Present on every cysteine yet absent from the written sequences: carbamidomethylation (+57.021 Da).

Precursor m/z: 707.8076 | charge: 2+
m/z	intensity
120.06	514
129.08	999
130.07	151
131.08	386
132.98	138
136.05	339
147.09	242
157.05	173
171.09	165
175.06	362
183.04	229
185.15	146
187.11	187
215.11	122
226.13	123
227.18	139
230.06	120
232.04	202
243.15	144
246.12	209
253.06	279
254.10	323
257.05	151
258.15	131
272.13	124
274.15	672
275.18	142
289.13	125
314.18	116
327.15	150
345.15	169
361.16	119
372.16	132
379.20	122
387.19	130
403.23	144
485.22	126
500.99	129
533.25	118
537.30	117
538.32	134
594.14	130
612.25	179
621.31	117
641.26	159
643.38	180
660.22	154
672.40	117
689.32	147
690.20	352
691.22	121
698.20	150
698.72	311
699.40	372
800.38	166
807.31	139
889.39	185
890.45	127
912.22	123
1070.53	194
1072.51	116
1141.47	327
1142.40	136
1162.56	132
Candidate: LCAGTGENKCAFS
Match probability: 99%
Modified residues: only the fixed ones
Intensity explained: 28%
Cleavages seen: 5 of 12
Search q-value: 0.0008
Species: Homo sapiens
Peptide ends: one end was not made by the enzyme
Stretches of unproven order: L1-C2, G4-E7, K9-A11, F12-S13
Ion assignments: y2 (253.06), y5 (612.25), y10 (1070.53), y11 (1141.47), b2 (274.15), b3 (345.15), b7 (689.32), b11 (1162.56), b3-H2O (327.15), b5-H2O (485.22), a2 (246.12), prec-H2O^2+ (698.72), immonium F (120.06), y11 iso1 (1142.40)

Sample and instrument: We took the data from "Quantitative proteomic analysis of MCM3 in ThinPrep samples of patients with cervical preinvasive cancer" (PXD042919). The sample originates from Homo sapiens. The sample: material: cervical cytology cells (ThinPrep liquid-based sample); method: Orbitrap Fusion Lumos, DDA. The protein sample was treated with trypsin for digestion. MS2 resolution: low (0.5 m/z tolerance).